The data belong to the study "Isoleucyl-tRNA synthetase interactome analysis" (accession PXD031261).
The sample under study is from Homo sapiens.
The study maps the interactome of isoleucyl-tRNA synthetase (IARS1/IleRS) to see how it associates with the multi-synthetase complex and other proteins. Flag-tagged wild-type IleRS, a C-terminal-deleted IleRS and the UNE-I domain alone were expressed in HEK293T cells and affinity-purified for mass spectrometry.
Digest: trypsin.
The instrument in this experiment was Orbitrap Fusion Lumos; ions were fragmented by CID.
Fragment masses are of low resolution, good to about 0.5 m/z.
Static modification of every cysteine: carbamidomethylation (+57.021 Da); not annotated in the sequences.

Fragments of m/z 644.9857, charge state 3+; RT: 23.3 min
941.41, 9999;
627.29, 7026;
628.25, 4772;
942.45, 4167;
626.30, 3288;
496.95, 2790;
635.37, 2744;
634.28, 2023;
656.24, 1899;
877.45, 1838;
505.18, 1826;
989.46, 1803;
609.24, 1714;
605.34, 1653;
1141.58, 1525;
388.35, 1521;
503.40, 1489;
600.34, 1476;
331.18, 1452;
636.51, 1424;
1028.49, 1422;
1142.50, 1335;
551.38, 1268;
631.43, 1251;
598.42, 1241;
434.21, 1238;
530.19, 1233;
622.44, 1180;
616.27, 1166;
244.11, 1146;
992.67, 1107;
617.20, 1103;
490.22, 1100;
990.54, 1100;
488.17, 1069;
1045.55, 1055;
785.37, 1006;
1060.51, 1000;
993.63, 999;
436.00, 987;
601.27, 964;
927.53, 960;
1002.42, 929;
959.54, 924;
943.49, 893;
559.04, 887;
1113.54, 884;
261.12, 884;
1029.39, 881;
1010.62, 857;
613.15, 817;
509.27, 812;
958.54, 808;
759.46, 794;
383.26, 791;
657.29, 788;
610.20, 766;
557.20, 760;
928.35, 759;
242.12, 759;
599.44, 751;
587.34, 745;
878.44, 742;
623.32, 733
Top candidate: unassigned
Observed mass: 1931.935 Da